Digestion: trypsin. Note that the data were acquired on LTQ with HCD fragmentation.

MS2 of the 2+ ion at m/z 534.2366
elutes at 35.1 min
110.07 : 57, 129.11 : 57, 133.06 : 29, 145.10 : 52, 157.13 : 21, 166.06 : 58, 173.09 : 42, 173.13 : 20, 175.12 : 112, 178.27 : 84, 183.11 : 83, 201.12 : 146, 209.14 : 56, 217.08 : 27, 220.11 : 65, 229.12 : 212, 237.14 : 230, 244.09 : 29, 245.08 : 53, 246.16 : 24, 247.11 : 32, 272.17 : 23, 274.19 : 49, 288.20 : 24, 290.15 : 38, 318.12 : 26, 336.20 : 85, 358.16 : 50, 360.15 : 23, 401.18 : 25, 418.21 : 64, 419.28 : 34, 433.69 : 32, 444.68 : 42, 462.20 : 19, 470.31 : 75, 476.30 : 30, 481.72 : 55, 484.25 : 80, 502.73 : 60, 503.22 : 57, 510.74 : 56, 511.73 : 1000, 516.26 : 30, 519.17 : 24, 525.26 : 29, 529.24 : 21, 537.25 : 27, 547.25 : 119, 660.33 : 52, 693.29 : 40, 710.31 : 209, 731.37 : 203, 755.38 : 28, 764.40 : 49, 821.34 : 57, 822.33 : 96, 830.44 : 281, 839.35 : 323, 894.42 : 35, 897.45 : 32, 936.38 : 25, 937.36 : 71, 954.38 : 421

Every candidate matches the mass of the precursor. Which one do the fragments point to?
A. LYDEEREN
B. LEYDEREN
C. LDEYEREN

The answer is C.

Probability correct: 99%
Peak labels: 133.06 y1 | 201.12 a2 | 229.12 b2 | 244.09 y2-H2O | 245.08 y2-NH3 | 358.16 b3 | 401.18 y3-NH3 | 418.21 y3 | 503.22 b4-H2O | 529.24 y4-H2O | 547.25 y4 | 693.29 y5-NH3 | 710.31 y5 | 821.34 y6-H2O | 822.33 y6-NH3 | 839.35 y6 | 936.38 y7-H2O | 937.36 y7-NH3 | 954.38 y7